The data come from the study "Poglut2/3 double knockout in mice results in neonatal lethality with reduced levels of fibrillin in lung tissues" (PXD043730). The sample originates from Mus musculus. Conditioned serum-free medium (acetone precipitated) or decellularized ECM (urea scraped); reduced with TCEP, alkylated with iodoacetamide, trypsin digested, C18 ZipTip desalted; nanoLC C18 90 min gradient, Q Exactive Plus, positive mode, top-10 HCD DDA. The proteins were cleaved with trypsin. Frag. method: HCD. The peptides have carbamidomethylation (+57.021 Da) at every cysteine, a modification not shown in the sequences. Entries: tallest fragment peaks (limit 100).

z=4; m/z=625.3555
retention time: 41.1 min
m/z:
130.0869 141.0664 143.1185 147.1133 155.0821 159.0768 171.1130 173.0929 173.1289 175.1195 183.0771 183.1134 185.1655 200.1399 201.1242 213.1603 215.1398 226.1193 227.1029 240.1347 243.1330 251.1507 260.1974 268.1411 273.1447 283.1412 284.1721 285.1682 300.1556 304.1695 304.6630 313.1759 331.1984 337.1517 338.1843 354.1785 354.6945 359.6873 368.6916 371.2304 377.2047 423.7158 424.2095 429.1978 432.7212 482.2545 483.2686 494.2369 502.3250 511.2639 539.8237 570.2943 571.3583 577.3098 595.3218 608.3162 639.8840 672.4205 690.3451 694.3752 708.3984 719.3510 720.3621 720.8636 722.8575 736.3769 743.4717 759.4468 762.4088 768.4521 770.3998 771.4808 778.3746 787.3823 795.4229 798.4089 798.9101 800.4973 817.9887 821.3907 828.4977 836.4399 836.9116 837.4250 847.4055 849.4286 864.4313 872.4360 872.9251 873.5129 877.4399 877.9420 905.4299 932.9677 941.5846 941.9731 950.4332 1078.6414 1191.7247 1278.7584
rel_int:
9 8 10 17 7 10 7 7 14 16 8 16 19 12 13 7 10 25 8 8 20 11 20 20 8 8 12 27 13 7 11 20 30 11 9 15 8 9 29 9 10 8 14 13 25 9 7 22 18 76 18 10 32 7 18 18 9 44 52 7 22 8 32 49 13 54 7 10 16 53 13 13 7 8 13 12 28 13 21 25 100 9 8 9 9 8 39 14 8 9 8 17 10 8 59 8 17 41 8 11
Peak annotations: {"828.4977": "y(8)", "511.2639": "b(4)", "941.5846": "y(9)", "736.3769": "b(6)", "768.4521": "y(15)²⁺", "1078.6414": "y(10)", "864.4313": "b(7)", "571.3583": "y(5)", "368.6916": "b(6)²⁺", "285.1682": "b(2)", "226.1193": "internal PQ", "432.7212": "b(7)²⁺", "494.2369": "b(4)-NH3", "817.9887": "y(16)²⁺", "268.1411": "b(2)-NH3", "185.1655": "internal VL-CO", "608.3162": "b(5)", "539.8237": "y(10)²⁺", "183.1134": "internal TV-H2O", "175.1195": "y(1)", "354.1785": "internal PQQ", "424.2095": "b(7)-NH3²⁺", "173.1289": "internal TV-CO", "201.1242": "internal TV", "771.4808": "y(7)", "1278.7584": "y(12)", "304.6630": "b(5)²⁺", "251.1507": "internal LH", "759.4468": "y(15)-H2O²⁺", "143.1185": "internal LG-CO", "159.0768": "internal GT", "847.4055": "b(7)-NH3", "836.4399": "a(7)", "359.6873": "b(6)-H2O²⁺", "371.2304": "internal LGVT", "482.2545": "b(8)²⁺", "338.1843": "internal SLH", "639.8840": "y(12)²⁺", "423.7158": "b(7)-H2O²⁺", "227.1029": "internal PE", "141.0664": "internal GT-H2O", "1191.7247": "y(11)", "719.3510": "b(6)-NH3", "213.1603": "internal VL", "483.2686": "a(4)", "171.1130": "internal LG"}
Peptide call: QRPEPQQVGTVSLHLGVTPSVLR 98%
Modified residues: none
Theoretical neutral mass: 2497.3765 Da
Cleavages seen: 14 of 22
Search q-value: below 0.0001
Protein match: Tripeptidyl-peptidase 1 (Tpp1, O89023)